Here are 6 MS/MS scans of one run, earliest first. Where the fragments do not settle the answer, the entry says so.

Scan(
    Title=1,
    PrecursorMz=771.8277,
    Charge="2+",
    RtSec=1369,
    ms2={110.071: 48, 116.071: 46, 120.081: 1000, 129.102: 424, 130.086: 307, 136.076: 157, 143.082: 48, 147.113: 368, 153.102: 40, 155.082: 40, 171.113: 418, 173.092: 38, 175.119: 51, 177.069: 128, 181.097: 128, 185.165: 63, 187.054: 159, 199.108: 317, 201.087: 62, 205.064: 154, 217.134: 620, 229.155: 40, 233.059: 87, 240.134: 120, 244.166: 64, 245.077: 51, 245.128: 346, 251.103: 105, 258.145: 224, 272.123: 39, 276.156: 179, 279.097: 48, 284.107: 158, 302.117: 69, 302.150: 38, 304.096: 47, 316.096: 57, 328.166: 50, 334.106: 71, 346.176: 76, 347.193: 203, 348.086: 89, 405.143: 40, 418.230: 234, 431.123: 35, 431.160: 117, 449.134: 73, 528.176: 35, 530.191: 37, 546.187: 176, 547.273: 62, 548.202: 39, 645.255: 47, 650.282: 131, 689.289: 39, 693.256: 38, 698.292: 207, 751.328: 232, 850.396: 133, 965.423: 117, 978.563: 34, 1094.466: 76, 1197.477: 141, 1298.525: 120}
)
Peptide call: FPTCEDVTCEAAEK (0.99)
Modifications: none
Share of listed intensity explained: 88%
What each peak is: 120.081 [Imm-F], 129.102 [y1-18], 130.086 [y1-17], 143.082 [internal AA], 147.113 [y1], 171.113 [internal PT-28], 173.092 [internal EA-28], 177.069 [internal TC-28], 181.097 [internal PT-18], 187.054 [internal TC-18], 199.108 [internal PT], 201.087 [internal EA], 205.064 [internal TC], 217.134 [a2], 233.059 [internal CE], 245.077 [internal ED], 245.128 [b2], 258.145 [y2-18], 272.123 [internal EAA], 276.156 [y2], 284.107 [internal PTC-18], 302.117 [internal PTC], 304.096 [internal CEA], 316.096 [internal TCE-18], 328.166 [b3-18], 334.106 [internal TCE], 346.176 [b3], 347.193 [y3], 348.086 [internal CED], 405.143 [internal TCEA], 418.230 [y4], 431.160 [internal PTCE], 449.134 [internal TCED], 546.187 [internal PTCED], 547.273 [y5], 645.255 [internal PTCEDV], 650.282 [y6], 689.289 [y13-18^2], 693.256 [b6], 698.292 [y13^2], 751.328 [y7], 850.396 [y8], 965.423 [y9], 1094.466 [y10], 1197.477 [y11], 1298.525 [y12]

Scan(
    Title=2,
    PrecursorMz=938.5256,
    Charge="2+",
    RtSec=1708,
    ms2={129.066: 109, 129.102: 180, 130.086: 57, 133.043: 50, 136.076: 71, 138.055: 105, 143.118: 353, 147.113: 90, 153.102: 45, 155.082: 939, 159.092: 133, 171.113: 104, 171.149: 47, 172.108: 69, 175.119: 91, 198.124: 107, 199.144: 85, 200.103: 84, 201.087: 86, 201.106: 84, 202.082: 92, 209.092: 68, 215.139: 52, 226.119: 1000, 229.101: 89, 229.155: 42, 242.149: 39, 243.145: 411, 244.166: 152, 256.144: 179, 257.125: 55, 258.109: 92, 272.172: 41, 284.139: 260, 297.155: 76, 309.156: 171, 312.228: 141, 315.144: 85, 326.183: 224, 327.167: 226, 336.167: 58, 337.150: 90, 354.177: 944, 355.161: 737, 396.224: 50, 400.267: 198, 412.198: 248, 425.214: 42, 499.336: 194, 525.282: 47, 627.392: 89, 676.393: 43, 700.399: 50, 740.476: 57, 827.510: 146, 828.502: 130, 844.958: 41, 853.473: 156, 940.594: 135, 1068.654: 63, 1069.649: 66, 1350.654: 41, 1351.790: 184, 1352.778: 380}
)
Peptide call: AVPGAQ[+0.9840]PWQLSLQVRPK (0.80); AVPGAQPWQ[+0.9840]LSLQVRPK (0.15)
The site of the modification is ambiguous.
What each peak is (first sequence): 129.102 [y1-18], 130.086 [y1-17], 143.118 [a2], 147.113 [y1], 153.102 [b2-18], 159.092 [Imm-W], 171.113 [b2], 226.119 [internal PGA], 244.166 [y2], 258.109 [internal GAQ[+0.9840]], 355.161 [internal PGAQ[+0.9840]], 396.224 [b5], 400.267 [y3], 412.198 [internal PWQ], 499.336 [y4], 525.282 [internal PWQL], 627.392 [y5], 676.393 [y11^2], 740.476 [y6], 827.510 [y7], 844.958 [y15-17^2], 853.473 [y15^2], 940.594 [y8], 1068.654 [y9], 1069.649 [y9 M+1], 1351.790 [y11]

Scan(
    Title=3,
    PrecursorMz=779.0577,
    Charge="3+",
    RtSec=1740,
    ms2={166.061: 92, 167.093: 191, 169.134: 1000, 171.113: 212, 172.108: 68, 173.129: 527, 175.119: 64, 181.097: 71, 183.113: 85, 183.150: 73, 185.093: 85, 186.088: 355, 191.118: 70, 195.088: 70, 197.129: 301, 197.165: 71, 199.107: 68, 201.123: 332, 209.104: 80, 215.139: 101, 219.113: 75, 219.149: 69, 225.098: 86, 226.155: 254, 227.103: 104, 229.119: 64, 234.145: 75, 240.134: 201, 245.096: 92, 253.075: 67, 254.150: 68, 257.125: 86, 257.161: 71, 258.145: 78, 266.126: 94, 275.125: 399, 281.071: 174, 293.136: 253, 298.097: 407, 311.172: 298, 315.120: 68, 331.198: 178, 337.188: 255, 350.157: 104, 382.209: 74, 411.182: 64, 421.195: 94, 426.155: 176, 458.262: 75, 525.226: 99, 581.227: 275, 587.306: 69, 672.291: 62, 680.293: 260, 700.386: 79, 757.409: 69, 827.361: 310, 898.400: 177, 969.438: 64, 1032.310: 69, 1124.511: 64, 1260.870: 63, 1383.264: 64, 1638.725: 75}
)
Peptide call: SLKEELGIEGPVNAAFVC[+57.0215]AGHH (0.99)
Modifications: carbamidomethylation on C18
Share of listed intensity explained: 40%
What each peak is: 173.129 [a2], 183.113 [b2-18], 201.123 [b2], 254.150 [internal GPV], 257.125 [internal NAA], 266.126 [internal AGH], 275.125 [y2-18], 293.136 [y2], 311.172 [internal PVN], 350.157 [y3], 382.209 [internal PVNA], 421.195 [y4], 426.155 [internal C[+57.0215]AGH], 458.262 [b4], 581.227 [y5], 587.306 [b5], 680.293 [y6], 700.386 [b6], 757.409 [b7], 827.361 [y7], 898.400 [y8], 969.438 [y9]

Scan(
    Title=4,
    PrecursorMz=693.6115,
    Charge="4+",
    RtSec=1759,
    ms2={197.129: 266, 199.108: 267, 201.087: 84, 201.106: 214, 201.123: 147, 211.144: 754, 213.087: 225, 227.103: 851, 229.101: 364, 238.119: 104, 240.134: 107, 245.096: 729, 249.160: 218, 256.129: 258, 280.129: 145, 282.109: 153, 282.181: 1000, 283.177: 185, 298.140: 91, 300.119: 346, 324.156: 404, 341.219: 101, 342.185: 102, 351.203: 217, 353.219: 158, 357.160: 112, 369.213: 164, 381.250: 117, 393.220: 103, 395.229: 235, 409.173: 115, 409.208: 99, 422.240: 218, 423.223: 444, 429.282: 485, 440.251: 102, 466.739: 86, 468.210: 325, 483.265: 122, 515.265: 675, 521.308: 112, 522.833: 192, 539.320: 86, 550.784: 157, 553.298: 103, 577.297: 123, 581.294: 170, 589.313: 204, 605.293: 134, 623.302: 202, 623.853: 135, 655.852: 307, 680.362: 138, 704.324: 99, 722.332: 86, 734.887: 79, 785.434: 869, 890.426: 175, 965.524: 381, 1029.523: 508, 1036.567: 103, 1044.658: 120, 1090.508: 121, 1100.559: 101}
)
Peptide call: EAPEPVPDSPAIVSAPLAPM[+15.9949]PVC[+57.0215]PGKK with an M+1 precursor (0.90)
Modifications: oxidation on M20 and carbamidomethylation on C23
Share of listed intensity explained: 60%
What each peak is: 201.087 [b2], 238.119 [internal SPA-18], 256.129 [internal SPA], 280.129 [b3-18], 282.109 [internal PDS-18], 282.181 [internal PAI], 283.177 [internal PGK], 298.140 [b3], 300.119 [internal PDS], 324.156 [internal PEP], 353.219 [internal APLA], 357.160 [internal PVC[+57.0215]], 369.213 [internal SPAI], 381.250 [internal PAIV], 393.220 [y7^2], 409.173 [b4-18], 409.208 [internal PVPD], 423.223 [internal PEPV], 429.282 [y4], 466.739 [y8^2], 468.210 [internal PDSPA], 483.265 [y9-64^2], 515.265 [y9^2], 539.320 [internal PAIVSA], 550.784 [y10^2], 581.294 [internal PDSPAI], 589.313 [y5], 605.293 [b6-18], 623.302 [b6], 623.853 [y12-64^2], 655.852 [y12^2], 734.887 [y14^2], 785.434 [y7], 965.524 [y9-64], 1029.523 [y9], 1036.567 [y10-64], 1090.508 [b11], 1100.559 [y10]

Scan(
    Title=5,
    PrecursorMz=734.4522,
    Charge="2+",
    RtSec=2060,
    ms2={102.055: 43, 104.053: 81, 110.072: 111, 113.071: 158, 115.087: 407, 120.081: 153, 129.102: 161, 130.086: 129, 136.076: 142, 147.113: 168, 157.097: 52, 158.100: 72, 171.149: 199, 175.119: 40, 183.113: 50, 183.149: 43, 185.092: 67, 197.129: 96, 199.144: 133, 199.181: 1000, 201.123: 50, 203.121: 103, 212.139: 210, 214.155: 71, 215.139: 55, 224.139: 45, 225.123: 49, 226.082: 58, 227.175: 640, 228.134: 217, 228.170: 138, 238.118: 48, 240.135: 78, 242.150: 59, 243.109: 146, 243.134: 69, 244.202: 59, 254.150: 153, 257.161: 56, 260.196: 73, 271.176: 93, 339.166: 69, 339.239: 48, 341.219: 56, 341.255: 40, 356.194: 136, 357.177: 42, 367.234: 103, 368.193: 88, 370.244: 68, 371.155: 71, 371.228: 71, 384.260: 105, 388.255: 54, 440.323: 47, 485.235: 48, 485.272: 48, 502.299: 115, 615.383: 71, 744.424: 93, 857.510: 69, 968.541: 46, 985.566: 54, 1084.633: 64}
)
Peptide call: ILRVQLELNQIK with an M+1 precursor (0.85); other (0.15)
Modifications: none
Share of listed intensity explained: 45%
What each peak is: 102.055 [Imm-E], 129.102 [y1-18], 130.086 [y1-17], 147.113 [y1], 199.181 [a2], 227.175 [b2], 260.196 [y2], 339.166 [internal ELN-18], 341.219 [internal VQL], 356.194 [internal LNQ], 357.177 [internal ELN], 370.244 [y3-18], 371.228 [y3-17], 388.255 [y3], 485.235 [internal ELNQ], 485.272 [y4-17], 502.299 [y4], 615.383 [y5], 744.424 [y6], 857.510 [y7], 968.541 [y8-17], 985.566 [y8], 1084.633 [y9]

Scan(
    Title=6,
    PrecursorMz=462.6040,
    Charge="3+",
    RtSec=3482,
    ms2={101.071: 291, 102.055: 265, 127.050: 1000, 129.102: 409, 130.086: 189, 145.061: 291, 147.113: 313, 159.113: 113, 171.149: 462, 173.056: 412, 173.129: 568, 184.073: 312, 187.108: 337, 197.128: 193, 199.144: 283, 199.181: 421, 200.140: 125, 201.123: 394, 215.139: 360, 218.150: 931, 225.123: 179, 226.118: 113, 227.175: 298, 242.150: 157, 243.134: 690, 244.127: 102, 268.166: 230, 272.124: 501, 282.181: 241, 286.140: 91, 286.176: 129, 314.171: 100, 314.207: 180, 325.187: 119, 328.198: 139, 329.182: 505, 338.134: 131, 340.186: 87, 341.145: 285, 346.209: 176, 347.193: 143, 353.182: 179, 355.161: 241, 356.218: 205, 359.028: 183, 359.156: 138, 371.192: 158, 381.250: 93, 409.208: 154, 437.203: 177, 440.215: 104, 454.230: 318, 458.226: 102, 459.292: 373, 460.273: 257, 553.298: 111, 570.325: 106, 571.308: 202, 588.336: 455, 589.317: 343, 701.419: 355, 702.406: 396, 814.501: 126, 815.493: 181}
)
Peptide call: GDVVSILLELQAK with an M+1 precursor (0.85); other (0.15)
Modifications: none
Share of listed intensity explained: 47%
What each peak is: 101.071 [Imm-Q], 102.055 [Imm-E], 129.102 [y1-18], 130.086 [y1-17], 145.061 [a2], 147.113 [y1], 173.056 [b2], 200.140 [y2-18], 201.123 [y2-17], 218.150 [y2], 244.127 [a3], 268.166 [internal VVS-18], 272.124 [b3], 286.176 [internal VVS], 314.171 [internal DVV], 314.207 [internal SIL], 328.198 [y3-18], 329.182 [y3-17], 346.209 [y3], 353.182 [b4-18], 356.218 [internal LLE], 371.192 [b4], 440.215 [b5-18], 458.226 [b5], 459.292 [y4], 553.298 [b6-18], 570.325 [y5-18], 571.308 [b6], 588.336 [y5], 701.419 [y6], 814.501 [y7]

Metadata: Cultures in LB with 2% salt (LBs20) at 25°C harvested at several OD600 values or grown in M9va with salmon serum; pellet and secretome separated, bead homogenization, TCA precipitation, trypsin digestion, nanoLC-MS/MS on Ultimate 3000 with Q Exactive. Experimental condition: organism: Vibrio anguillarum. Enzyme: trypsin. Measured on Q Exactive (HCD).